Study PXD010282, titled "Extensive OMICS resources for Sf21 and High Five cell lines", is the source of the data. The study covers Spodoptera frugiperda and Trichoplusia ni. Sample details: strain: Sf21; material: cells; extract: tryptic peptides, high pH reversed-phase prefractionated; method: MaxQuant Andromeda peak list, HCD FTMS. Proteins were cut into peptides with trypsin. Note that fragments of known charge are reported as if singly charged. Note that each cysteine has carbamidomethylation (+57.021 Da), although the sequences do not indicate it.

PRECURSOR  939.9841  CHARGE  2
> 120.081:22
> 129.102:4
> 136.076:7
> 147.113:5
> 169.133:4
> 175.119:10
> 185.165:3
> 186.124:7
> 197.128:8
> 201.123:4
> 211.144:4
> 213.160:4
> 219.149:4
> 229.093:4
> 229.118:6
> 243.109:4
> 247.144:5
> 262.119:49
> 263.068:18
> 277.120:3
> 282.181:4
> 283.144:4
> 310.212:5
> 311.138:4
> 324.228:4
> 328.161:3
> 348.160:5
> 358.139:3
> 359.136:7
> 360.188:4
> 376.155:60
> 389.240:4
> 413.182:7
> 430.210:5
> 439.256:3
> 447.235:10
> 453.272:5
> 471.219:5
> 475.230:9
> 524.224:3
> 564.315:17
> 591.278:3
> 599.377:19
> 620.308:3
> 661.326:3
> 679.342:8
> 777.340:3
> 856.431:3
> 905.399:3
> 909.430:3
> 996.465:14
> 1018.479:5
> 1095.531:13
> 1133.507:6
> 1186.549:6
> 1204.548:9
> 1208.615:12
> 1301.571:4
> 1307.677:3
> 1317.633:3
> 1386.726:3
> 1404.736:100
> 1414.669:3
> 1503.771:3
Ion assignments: y12+ (1404.74) | b2+ (262.12) | immonium F (120.08) | y4+ (564.32) | y8+ (996.47) | y9+ (1095.53) | y10+ (1208.62) | y1+ (175.12) | a4+ (447.24) | b4+ (475.23) | y5+ (679.34) | internal VP (197.13) | b3-NH3+ (359.14) | internal PVI (310.21) | internal VP-CO (169.13) | internal VI (213.16) | internal NN (229.09) | internal EF (277.12) | y11+ (1307.68) | y7+ (909.43) | internal VI-CO (185.17) | y5-H2O+ (661.33) | internal NNV (328.16) | y12-H2O+ (1386.73)
Proposed peptide: FNNVPVIVSTEN(deam)EFIR
Match confidence: 99%
Chemical formula: C85H131N21O27; Monoisotopic mass: 1877.9523 Da; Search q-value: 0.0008; Source protein: Uncharacterized protein LOC118270667 (LOC118270667, A0A9R0EWV4); Order not fixed by the main ion series: F1-N2, N3-V4, T10-E11, E13-I15